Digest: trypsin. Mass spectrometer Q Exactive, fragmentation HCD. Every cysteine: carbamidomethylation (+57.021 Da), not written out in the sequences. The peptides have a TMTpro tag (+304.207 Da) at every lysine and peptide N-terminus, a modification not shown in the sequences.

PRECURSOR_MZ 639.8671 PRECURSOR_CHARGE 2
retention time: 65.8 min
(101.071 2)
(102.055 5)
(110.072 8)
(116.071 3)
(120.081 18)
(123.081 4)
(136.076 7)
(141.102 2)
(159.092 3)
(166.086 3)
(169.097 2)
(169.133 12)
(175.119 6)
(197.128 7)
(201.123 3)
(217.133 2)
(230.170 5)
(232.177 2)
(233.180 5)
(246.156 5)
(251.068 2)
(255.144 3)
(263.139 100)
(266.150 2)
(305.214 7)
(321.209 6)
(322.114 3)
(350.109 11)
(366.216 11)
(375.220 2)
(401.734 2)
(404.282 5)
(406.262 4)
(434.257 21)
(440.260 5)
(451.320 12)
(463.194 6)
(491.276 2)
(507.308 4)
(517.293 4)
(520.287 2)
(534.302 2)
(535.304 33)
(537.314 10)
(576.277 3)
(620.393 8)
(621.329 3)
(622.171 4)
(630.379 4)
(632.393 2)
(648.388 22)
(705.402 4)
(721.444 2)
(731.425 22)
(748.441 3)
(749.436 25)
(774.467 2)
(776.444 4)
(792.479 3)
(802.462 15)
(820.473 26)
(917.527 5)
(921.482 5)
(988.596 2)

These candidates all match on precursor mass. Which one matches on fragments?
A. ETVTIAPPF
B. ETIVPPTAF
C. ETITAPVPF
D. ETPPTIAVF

C (ETITAPVPF). Looking at matched b and y ions, we get 4 for A, 4 for B, 8 for C and 3 for D.

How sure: 99%
Fragment ions:
imm E	102.055
imm F	120.081
int(AP-CO)	141.102
y(1)	166.086
int(AP)	169.097
int(PV-CO)	169.133
int(PV)	197.128
y(2)	263.139
tag ion	305.214
a(1)	406.262
b(1)	434.257
a(2)	507.308
b(2)-H2O	517.293
b(2)	535.304
a(3)	620.393
b(3)-H2O	630.379
b(3)	648.388
a(4)	721.444
b(4)-H2O	731.425
b(4)	749.436
a(5)	792.479
b(5)-H2O	802.462
b(5)	820.473
b(6)	917.527